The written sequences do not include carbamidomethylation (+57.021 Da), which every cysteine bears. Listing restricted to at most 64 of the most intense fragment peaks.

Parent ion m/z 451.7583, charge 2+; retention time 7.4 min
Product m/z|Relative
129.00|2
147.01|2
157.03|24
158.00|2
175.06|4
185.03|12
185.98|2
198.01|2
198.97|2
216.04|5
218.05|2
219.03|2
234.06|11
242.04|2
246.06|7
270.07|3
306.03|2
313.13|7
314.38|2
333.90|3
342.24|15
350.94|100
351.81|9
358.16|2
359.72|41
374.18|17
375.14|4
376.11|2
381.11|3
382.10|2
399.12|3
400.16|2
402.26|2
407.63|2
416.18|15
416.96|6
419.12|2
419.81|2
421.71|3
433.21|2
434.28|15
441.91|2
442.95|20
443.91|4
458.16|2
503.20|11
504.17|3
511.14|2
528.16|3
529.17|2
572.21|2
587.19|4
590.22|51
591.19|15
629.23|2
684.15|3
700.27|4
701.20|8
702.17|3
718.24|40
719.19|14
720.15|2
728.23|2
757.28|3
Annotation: y1 +R at 175.06, y2 +A at 246.06, y3 +K at 374.18, y4 +E at 503.20, y5 +S at 590.22, y6 +Q at 718.24, y6++ at 359.72, y7++ +I at 416.18, b2 +AI at 185.03, b3 +Q at 313.13, y5-H2O at 572.21, y6-NH3 at 701.20, b5-H2O at 511.14, a2 or y1-H2O at 157.03, prec-H2O++ at 442.95, y3 M+1 at 375.14, y4 M+1 at 504.17, y5 M+1 at 591.19, y6-NH3 M+1 at 702.17, y6 M+1 at 719.19
Putative IDs:
* AIQSEKAR (confidence 0.99)
Chemical formula: C37H67N13O13 | Calculated mass: 901.4981 Da | Error: +4.3 ppm | Backbone bonds with an ion: 7 of 7 | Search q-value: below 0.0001 | Protein's organism: Escherichia coli

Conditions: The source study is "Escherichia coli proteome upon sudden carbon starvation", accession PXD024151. Source species: Escherichia coli. Sample conditions: material: cells. The proteins were cleaved with trypsin. Setup: LTQ Orbitrap Elite, CID. Expect fragment mass errors of up to 0.5 m/z.